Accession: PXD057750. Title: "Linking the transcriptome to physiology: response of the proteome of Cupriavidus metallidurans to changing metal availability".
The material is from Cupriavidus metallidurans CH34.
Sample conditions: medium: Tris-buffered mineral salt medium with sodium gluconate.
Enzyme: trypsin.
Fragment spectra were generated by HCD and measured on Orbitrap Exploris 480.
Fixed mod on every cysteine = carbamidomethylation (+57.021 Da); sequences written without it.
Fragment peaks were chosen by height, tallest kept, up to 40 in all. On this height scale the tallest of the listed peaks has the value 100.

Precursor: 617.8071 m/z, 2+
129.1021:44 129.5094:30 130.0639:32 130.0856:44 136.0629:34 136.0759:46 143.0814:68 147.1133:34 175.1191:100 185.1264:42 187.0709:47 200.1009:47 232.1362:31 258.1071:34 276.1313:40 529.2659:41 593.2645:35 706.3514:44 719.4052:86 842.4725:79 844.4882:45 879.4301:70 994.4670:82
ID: AAGESLIM(ox)AEAR
Confidence: 0.90
Could also be: none in contention
Formula: C50H87N15O19S; Theoretical neutral mass: 1233.6023 Da; Intensity explained: 39%; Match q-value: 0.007; From protein: Pyridine nucleotide-disulfide oxidoreductase, class I (Rmet_2398, Q1LKQ1); Organism: Cupriavidus metallidurans; Observed mass: 1233.600 Da; Stretches of unproven order: E4-L6, M8-A11
Fragment assignments:
ion	m/z
b2	143.0814
y1	175.1191
b3	200.1009
int AGE	258.1071
b6	529.2659
y5	593.2645
y6	706.3514
y8-CH4SO	842.4725